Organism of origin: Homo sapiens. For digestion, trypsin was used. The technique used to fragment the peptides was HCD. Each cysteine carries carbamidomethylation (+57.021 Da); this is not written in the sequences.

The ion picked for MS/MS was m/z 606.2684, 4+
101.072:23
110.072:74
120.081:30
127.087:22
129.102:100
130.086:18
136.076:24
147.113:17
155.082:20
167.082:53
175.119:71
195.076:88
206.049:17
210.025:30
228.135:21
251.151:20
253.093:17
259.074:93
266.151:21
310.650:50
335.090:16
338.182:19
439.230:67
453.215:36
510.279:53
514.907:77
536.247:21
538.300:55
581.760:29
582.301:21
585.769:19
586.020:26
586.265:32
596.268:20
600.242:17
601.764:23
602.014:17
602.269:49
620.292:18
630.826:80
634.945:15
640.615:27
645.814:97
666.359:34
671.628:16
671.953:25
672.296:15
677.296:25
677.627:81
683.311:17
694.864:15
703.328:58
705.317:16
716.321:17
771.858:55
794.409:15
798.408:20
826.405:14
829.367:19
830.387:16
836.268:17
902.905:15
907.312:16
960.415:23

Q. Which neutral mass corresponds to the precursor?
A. 2421.044 Da, i.e. (m/z − 1.00728) × 4.

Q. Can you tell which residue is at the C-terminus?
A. Arginine, written R.

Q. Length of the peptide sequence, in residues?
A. 19 amino acid residues.

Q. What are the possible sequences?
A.
1) QM[+15.9949]VQDFDHDKQEAVDRCER | almost certain, 99%

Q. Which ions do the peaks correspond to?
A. a1 101.072, immonium H 110.072, immonium F 120.081, y1 175.119, internal VQ 228.135, internal DH 253.093, b2-NH3 259.074, y4 2+ 310.650, b4-CH4SO 439.230, y7 2+ 453.215, y12 3+ 514.907, y9 2+ 581.760, b5-H2O 600.242, parent-H2O 4+ 601.764, parent-NH3 4+ 602.014, y14 3+ 602.269, y4 620.292, y15 3+ 640.615, y10 2+ 645.814, y11 2+ 703.328, y17 3+ 716.321, y12 2+ 771.858, y13 2+ 829.367, y14 2+ 902.905, y15 2+ 960.415

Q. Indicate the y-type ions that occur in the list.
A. y1, y4, y7, y9, y10, y11, y12, y13, y14, y15 and y17.

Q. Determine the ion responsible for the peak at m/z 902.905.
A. Ion y14 2+ is the peak at m/z 902.905: the last 14 residues (FDHDKQEAVDRCER), charge 2+.

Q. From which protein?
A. Centrosomal protein of 152 kDa (CEP152, O94986), residues 658 to 676.

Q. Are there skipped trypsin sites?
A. 2 skipped, after K10 and R16.